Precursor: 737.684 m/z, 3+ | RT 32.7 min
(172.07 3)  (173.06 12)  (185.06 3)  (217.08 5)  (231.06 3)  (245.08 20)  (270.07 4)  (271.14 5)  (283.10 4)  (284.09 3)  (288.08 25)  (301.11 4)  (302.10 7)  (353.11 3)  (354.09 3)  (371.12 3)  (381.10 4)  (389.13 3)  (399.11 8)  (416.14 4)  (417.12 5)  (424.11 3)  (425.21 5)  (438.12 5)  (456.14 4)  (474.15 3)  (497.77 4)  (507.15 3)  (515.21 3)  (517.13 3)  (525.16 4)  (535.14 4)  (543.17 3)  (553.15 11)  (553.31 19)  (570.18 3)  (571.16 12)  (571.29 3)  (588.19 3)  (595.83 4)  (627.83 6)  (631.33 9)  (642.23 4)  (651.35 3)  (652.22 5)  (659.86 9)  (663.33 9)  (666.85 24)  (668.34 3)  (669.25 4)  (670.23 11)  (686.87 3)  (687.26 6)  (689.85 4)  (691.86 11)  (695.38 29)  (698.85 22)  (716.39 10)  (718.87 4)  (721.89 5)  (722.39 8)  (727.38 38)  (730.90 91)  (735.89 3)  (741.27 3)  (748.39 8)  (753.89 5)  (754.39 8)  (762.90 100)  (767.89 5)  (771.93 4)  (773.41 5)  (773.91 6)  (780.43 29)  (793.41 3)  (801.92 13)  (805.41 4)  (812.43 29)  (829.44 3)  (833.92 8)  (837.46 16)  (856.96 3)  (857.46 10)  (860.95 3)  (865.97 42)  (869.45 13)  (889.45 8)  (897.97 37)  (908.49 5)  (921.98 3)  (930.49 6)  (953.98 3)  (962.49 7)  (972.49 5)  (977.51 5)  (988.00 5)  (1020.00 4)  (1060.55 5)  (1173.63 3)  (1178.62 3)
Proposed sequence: GDDEGNVAAQLM[Oxidation]GIRDYSRK
Assignment confidence: firm, 99%
Alternative assignments: none
Explained intensity: 73%
Bond coverage: 13 of 19
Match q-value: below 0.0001
From protein: RagB/SusD domain protein (Fjoh_1561, A5FJL9)
Organism: Flavobacterium johnsoniae
Order not shown by the fragments: G1-D2, G13-R15, Y17-K20
Fragment annotation: {"y4": 553.31, "y5 +D": 668.34, "y8++ +GIR": 497.77, "y9++ +M[Oxidation]": 571.29, "y10++ +L": 627.83, "y11++ +Q": 691.86, "y12++ +A": 727.38, "y13++ +A": 762.90, "y14++ +V": 812.43, "y15++ +N": 869.45, "y16++ +G": 897.97, "y17++ +E": 962.49, "y18++ +D": 1020.00, "b2 +GD": 173.06, "b3 +D": 288.08, "b4 +E": 417.12, "b5 +G": 474.15, "b6 +N": 588.19, "b7 +V": 687.26, "y8-NH3": 977.51, "y11-CH4SO++": 659.86, "y12-CH4SO++": 695.38, "y12-NH3++": 718.87, "y13-CH4SO++": 730.90, "y13-H2O++": 753.89, "y13-NH3++": 754.39, "y14-CH4SO++": 780.43, "y15-CH4SO++": 837.46, "y15-NH3++": 860.95, "y16-CH4SO++": 865.97, "y16-NH3++": 889.45, "y17-CH4SO++": 930.49, "y17-NH3++": 953.98, "y18-CH4SO++": 988.00, "b3-H2O": 270.07, "b4-H2O": 399.11, "b5-H2O": 456.14, "b6-H2O": 570.18, "b6-NH3": 571.16, "b7-H2O": 669.25, "b7-NH3": 670.23, "b8-NH3": 741.27, "a4": 389.13, "int(GN)": 172.07, "int(DE-CO)": 217.08, "int(DD)": 231.06, "int(DE)": 245.08, "int(GNV)": 271.14, "int(EGN-H2O)": 283.10, "int(DEG-H2O)": 284.09, "int(EGN)": 301.11, "int(DEG)": 302.10, "int(DEGN)": 416.14}

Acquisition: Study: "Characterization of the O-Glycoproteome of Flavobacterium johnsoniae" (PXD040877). The sample under study is from Flavobacterium johnsoniae UW101. The sample: strain: UW101; extract: SDS-PAGE gel bands, trypsin digest. The digest was prepared with trypsin. Note that the instrument was Orbitrap Fusion Lumos.